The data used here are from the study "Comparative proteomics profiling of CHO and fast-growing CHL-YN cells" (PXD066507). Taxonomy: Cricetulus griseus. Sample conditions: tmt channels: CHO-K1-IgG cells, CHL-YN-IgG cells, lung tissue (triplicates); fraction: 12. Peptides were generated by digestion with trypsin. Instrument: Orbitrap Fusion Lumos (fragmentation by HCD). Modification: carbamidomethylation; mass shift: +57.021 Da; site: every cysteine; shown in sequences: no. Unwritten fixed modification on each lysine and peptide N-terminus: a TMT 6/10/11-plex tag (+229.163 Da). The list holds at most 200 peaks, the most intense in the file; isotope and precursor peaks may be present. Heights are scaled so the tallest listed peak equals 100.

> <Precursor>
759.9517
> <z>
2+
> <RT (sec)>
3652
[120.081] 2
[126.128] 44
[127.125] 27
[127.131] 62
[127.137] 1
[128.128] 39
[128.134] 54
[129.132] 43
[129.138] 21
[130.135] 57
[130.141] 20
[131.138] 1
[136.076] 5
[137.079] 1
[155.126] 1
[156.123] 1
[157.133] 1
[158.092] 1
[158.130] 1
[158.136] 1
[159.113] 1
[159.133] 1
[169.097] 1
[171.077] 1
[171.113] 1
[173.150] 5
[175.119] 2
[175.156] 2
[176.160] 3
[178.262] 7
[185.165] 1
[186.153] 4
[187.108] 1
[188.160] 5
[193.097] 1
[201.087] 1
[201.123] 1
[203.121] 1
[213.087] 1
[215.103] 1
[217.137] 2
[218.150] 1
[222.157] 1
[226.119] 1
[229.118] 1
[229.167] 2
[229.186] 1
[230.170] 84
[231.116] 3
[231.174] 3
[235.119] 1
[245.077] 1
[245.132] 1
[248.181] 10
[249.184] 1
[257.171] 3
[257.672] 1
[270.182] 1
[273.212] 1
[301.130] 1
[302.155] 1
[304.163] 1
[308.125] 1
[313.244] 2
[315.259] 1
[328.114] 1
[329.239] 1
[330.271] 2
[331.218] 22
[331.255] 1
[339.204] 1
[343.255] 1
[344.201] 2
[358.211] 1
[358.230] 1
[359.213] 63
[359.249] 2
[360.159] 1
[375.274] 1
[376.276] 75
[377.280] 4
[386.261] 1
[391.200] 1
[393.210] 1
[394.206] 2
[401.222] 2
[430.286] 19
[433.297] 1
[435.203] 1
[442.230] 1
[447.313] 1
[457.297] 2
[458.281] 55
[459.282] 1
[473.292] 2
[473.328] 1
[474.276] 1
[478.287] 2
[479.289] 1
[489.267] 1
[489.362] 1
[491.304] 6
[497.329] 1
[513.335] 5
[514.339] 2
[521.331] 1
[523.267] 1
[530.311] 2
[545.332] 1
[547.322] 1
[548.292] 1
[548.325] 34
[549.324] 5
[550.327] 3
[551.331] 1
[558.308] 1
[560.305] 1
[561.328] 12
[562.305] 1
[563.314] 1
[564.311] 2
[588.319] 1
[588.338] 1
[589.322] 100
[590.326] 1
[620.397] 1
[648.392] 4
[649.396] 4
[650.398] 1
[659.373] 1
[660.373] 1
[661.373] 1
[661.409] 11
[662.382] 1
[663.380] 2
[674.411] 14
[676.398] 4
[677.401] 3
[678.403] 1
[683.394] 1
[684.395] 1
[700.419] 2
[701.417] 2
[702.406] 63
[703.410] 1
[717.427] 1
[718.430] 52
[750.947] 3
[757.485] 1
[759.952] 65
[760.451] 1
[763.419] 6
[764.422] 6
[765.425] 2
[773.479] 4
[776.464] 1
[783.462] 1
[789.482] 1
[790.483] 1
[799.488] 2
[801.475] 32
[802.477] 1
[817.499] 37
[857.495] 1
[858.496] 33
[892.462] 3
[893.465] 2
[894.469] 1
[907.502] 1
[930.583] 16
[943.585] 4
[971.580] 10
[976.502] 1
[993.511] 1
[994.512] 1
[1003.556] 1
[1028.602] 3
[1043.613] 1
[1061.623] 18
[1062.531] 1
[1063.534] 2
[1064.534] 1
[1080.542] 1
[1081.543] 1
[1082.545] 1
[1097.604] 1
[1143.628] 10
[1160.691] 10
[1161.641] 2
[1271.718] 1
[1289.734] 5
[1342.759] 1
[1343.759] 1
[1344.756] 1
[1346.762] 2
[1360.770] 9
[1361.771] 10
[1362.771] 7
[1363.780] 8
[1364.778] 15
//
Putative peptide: EVMIVGIGDK [99%]
PTMs: only the fixed ones
Calculated mass: 1517.8893 Da
Error: -0.3 ppm
Intensity explained: 83%
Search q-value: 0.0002
Source protein: ATP synthase subunit gamma (LOC100760824, G3GR61)
Residues: 127-136
Fragment ions: reporter ion (126.128), reporter ion (127.125), reporter ion (127.131), reporter ion (127.137), reporter ion (128.128), reporter ion (128.134), reporter ion (129.132), reporter ion (129.138), reporter ion (130.135), reporter ion (130.141), reporter ion (131.138), int GI (171.113), int VM-CO (203.121), int MI-CO (217.137), tag ion (230.170), int VM (231.116), tag ion isotope (231.174), int MI (245.132), int IVG (270.182), a1+ (331.218), int VMI (344.201), b1+ (359.213), y1-NH3+ (359.249), y1+ (376.276), y1+ isotope (377.280), int MIVG (401.222), a2+ (430.286), b2+ (458.281), b2+ isotope (459.282), y2-H2O+ (473.292), y2-NH3+ (474.276), y2+ (491.304), y3-H2O+ (530.311), y3+ (548.325), a3+ (561.328), b3+ (589.322), b3+ isotope (590.326), y4+ (661.409), a4+ (674.411), y5-H2O+ (700.419), b4+ (702.406), b4+ isotope (703.410), y5+ (718.430), precursor-H2O++ (750.947), precursor++ (759.952), precursor++ isotope (760.451), a5+ (773.479), b5-H2O+ (783.462), y6-H2O+ (799.488), b5+ (801.475), b5+ isotope (802.477), y6+ (817.499), b6+ (858.496), y7+ (930.583), a7+ (943.585), b7+ (971.580), b8+ (1028.602), y8-H2O+ (1043.613), y8+ (1061.623), b9+ (1143.628), y9+ (1160.691)
Likely co-fragmented peptide: TFAVDETSVSGYIYHK/3 at m/z 759.07, with b2+ (478.287), y2+ (513.335), b3+ (549.324), b4+ (648.392), y3+ (676.398), b5+ (763.419), y4+ (789.482), b6+ (892.462), b7+ (993.511), b8+ (1080.542)